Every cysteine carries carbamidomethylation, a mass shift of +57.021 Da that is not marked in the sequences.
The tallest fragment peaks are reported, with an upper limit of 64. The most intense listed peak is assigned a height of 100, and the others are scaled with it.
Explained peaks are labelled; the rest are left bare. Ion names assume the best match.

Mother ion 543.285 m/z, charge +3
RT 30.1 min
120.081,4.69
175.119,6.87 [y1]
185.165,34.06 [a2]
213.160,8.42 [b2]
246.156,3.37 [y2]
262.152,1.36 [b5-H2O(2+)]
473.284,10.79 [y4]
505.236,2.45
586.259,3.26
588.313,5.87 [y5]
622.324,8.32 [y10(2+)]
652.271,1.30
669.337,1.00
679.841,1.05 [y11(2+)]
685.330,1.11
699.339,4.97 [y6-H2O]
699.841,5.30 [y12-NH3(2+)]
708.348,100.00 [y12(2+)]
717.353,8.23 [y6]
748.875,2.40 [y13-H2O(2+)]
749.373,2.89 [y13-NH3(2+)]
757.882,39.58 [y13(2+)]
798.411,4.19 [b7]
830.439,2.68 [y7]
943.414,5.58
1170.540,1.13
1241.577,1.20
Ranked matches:
#1 IVGDRQELEDNLAR | 0.99
Theoretical neutral mass: 1626.8325 Da
Explained intensity: 92%
Cleavages seen: 10 of 13
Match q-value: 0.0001
From protein: Pyridoxine/pyridoxamine 5'-phosphate oxidase (pdxH, P74211)
Residues: 145-158
Protein's organism: Synechocystis sp.

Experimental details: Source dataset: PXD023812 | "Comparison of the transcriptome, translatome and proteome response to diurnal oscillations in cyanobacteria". Biological source: Synechocystis sp. PCC 6803 substr. GT-I. Cleavage enzyme: trypsin. Fragment spectra were generated by HCD and measured on Q Exactive HF.